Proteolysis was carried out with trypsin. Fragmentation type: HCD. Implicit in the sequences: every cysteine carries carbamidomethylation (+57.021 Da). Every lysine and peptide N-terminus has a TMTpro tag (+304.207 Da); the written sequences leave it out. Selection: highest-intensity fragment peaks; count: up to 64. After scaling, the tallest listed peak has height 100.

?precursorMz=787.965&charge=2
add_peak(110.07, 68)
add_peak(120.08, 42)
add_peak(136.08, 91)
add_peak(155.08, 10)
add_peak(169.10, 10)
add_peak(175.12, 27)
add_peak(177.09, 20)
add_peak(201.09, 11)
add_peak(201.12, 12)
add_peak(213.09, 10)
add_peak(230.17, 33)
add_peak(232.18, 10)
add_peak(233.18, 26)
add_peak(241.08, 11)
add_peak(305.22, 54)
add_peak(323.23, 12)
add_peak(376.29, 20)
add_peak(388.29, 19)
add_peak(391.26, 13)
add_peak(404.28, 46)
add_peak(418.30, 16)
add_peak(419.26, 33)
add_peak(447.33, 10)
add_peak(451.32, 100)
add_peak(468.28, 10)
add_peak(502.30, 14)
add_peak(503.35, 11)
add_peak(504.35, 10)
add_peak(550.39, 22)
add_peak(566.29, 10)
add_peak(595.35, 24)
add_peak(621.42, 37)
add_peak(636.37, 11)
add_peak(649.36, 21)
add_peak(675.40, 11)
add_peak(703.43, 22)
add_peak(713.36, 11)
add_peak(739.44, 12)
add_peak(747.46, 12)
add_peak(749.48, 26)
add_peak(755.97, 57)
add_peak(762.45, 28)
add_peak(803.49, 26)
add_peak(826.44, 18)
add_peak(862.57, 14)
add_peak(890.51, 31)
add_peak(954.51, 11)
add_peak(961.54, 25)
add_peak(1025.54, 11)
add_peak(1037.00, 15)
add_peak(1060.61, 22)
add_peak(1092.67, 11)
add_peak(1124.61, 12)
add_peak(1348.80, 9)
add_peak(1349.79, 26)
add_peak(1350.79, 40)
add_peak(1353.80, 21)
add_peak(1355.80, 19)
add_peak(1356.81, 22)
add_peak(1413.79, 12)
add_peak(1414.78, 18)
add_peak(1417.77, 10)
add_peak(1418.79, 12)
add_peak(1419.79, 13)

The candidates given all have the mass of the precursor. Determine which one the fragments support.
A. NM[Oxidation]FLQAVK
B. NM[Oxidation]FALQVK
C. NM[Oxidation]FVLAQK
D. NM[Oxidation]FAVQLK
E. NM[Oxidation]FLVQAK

Answer: A
The b and y ion matches total 12 for A, 8 for B, 6 for C, 6 for D and 8 for E.

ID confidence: 99%
Annotated peaks:
- 120.08: immonium F
- 305.22: intact tag
- 391.26: a1
- 419.26: b1
- 451.32: y1
- 502.30: b2-CH4SO
- 550.39: y2
- 566.29: b2
- 621.42: y3
- 649.36: b3-CH4SO
- 713.36: b3
- 749.48: y4
- 755.97: precursor-CH4SO 2+
- 762.45: b4-CH4SO
- 826.44: b4
- 862.57: y5
- 890.51: b5-CH4SO
- 954.51: b5
- 961.54: b6-CH4SO
- 1025.54: b6
- 1060.61: b7-CH4SO
- 1092.67: y7-CH4SO
- 1124.61: b7